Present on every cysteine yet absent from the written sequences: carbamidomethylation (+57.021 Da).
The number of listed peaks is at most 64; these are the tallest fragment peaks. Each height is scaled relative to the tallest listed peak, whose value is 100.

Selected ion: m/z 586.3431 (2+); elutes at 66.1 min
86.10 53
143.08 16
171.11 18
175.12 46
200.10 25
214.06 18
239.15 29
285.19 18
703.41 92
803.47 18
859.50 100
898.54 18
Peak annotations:
175.12: y1 +R
703.41: y7
859.50: y9 +GV
143.08: b2 +AA
200.10: b3 +G
171.11: int(GL)
86.10: Imm-L/I
Sequence: AAGLGVSGVLTAR, 90%
Mass error: -0.4 ppm
Intensity explained: 78%
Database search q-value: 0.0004
Neutral mass: 1170.672 Da

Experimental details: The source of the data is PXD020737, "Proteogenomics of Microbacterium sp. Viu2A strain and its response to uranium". The sample was taken from Microbacterium sp. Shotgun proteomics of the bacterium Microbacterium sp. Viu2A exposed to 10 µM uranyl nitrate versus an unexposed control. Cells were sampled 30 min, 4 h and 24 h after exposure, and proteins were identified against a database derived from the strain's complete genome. Recorded for this sample: strain: Viu2A. Enzymatic digestion was performed using trypsin. Note that the instrument was Q Exactive HF.